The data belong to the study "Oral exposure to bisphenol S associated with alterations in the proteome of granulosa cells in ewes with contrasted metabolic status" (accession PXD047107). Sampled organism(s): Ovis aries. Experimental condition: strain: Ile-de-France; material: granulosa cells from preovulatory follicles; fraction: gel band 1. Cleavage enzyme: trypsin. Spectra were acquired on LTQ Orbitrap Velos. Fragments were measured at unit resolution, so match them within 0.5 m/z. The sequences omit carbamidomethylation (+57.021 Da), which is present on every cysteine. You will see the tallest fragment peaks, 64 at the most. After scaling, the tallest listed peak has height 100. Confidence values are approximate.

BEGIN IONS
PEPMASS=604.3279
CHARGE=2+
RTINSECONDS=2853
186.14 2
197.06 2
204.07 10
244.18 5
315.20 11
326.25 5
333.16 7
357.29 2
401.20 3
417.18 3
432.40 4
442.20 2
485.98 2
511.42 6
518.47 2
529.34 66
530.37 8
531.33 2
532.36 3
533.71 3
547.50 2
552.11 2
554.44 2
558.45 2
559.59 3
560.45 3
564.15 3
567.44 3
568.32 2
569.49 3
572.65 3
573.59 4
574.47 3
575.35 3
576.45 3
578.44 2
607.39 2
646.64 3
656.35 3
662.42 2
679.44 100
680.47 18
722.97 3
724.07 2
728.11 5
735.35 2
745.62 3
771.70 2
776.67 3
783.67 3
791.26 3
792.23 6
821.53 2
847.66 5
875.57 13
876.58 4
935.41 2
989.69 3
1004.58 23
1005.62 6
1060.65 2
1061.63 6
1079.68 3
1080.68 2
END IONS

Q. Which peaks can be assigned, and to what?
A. 204.07 (y2 +GK), 333.16 (y3 +E), 432.40 (y4 +V), 529.34 (y5 +P), 1060.65 (y9), 679.44 (b5), 875.57 (b7 +PV), 1004.58 (b8 +E), 1061.63 (b9 +G), 186.14 (y2-H2O), 315.20 (y3-H2O), 511.42 (y5-H2O), 662.42 (b5-NH3), 530.37 (y5 13C), 680.47 (b5 13C), 876.58 (b7 13C), 1005.62 (b8 13C)

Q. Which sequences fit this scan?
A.
1. FLRFDPVEGK: very strong, 99%

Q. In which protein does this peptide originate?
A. Hemopexin (HPX, A0AC11BH07), residues 207 to 216; the same sequence is also encoded elsewhere (other genes: 1).

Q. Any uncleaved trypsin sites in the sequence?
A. Total missed: 1 (after R3).